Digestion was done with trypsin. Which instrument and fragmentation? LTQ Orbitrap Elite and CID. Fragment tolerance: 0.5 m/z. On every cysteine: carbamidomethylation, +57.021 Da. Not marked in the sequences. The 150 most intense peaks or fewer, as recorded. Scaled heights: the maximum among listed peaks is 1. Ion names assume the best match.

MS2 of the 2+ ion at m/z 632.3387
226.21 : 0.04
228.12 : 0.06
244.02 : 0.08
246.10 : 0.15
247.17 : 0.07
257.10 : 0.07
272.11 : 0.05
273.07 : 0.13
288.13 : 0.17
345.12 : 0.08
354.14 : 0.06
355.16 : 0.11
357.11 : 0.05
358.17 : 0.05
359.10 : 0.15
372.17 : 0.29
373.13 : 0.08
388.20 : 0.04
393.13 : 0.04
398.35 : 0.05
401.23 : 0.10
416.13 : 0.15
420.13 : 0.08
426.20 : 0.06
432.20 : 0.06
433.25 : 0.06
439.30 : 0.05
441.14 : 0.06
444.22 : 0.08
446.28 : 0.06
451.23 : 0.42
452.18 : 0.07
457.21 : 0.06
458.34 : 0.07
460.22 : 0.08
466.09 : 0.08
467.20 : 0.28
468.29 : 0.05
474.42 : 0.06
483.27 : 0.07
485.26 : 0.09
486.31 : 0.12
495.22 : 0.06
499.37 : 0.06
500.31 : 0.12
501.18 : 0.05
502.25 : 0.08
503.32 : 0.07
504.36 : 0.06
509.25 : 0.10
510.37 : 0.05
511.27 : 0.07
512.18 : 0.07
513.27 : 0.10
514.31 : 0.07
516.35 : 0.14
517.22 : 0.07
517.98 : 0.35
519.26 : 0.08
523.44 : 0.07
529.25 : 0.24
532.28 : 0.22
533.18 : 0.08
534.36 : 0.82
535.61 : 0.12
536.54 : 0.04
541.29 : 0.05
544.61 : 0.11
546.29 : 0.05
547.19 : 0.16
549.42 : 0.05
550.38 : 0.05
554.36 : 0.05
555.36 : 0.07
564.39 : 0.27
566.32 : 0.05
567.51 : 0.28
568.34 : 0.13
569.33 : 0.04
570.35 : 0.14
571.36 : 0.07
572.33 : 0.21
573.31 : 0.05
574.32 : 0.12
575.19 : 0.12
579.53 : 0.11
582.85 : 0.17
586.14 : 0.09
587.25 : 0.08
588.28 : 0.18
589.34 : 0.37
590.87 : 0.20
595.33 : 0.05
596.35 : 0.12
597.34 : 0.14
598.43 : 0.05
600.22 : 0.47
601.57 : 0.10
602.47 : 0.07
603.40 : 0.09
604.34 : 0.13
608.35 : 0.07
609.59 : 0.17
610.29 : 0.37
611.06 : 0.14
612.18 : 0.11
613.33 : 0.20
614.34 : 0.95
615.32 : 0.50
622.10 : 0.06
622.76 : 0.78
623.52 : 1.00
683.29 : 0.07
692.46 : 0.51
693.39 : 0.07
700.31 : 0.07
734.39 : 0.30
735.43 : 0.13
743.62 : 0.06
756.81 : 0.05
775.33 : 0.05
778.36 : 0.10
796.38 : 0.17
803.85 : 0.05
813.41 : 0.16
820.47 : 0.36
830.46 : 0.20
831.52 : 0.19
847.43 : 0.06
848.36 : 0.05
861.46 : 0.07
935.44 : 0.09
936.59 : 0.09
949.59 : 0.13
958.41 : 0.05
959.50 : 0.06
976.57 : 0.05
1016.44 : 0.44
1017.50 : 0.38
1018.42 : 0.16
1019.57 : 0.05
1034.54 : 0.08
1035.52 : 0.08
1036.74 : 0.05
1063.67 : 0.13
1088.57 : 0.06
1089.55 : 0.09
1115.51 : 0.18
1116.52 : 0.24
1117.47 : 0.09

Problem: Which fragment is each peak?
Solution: 288.13 y_2; 451.23 y_3; 564.39 y_4; 692.46 y_6; 820.47 y_7; 949.59 y_8; 1063.67 y_9; 532.28 y_9^2; 582.85 y_10^2; 444.22 b_4; 572.33 b_5; 700.31 b_7; 813.41 b_8; 976.57 b_9; 1089.55 b_10; 426.20 b_4-18; 554.36 b_5-18; 555.36 b_5-17; 683.29 b_7-17; 796.38 b_8-17; 958.41 b_9-18; 959.50 b_9-17; 623.52 precursor-18^2; 452.18 y_3 iso1; 573.31 b_5 iso1; 693.39 y_6 iso1

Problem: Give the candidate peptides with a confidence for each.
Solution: VTNEQGAIYLR
Confidence in the match: confident

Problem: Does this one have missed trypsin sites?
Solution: None present.